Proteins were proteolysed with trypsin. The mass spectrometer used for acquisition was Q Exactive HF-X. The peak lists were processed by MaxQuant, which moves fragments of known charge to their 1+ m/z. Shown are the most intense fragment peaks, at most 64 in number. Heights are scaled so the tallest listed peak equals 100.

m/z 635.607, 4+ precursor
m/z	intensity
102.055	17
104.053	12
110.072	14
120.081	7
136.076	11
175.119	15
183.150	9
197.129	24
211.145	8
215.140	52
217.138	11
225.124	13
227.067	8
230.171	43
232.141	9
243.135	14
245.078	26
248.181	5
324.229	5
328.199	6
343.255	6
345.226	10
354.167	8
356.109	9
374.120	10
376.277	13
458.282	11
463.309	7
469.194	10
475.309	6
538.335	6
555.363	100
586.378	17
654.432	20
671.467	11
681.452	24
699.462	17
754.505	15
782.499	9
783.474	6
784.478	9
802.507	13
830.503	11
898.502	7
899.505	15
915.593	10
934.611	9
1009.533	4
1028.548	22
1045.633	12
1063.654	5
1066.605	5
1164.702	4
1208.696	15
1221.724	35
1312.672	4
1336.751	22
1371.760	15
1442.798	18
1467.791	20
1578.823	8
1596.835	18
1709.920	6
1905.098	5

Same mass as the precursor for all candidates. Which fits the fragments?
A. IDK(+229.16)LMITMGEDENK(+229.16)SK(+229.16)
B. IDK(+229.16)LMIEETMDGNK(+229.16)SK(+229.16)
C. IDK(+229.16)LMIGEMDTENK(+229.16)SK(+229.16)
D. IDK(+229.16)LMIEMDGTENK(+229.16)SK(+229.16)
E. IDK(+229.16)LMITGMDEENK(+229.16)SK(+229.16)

IDK(+229.16)LMIEMDGTENK(+229.16)SK(+229.16), labeled D.

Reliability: confident, 99%
Explained peaks: 230.171: tag ion, 1221.724: y7, 681.452: b4-H2O, 1336.751: y8, 1467.791: y9, 1596.835: y10, 102.055: imm. E, 699.462: b4, 586.378: b3, 376.277: y1, 802.507: a5, 104.053: imm. M, 830.503: b5, 671.467: a4, 934.611: y4, 1578.823: y10-H2O, 463.309: y2, 1709.920: y11, 1063.654: y5, 1164.702: y6